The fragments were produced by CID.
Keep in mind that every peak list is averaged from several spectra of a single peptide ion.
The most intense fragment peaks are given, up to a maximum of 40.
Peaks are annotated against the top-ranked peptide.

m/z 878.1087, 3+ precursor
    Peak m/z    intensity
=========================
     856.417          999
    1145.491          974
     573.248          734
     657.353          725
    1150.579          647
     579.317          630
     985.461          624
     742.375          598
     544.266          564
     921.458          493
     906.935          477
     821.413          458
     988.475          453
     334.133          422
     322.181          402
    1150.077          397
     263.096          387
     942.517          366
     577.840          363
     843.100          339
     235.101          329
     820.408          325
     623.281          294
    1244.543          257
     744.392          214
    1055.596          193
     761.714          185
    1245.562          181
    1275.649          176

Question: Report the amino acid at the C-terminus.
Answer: The residue is arginine (R).

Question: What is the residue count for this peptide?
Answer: Number of residues: 23.

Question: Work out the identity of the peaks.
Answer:
322.181: y2 +FR
579.317: y5 +SGL
742.375: y6 +Y
856.417: y7 +N
985.461: y8 +E
1145.491: y9 +C(+57.02)
573.248: y9²⁺
1244.543: y10 +V
906.935: y16²⁺
988.475: y17²⁺ +Y
1150.077: y20²⁺ +PII
263.096: b2 +DF
334.133: b3 +A
544.266: b5 +PI
657.353: b6 +I
820.408: b7 +Y
921.458: b8 +T
1275.649: b12
235.101: a2
1150.579: y20²⁺ iso1
1245.562: y10 iso1

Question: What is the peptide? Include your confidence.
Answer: DFAPIIYTPTVGLVC(+57.02)ENYSGLFR [firm]

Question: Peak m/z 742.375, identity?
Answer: m/z 742.375: y6, the last 6 residues (YSGLFR), charge 1+.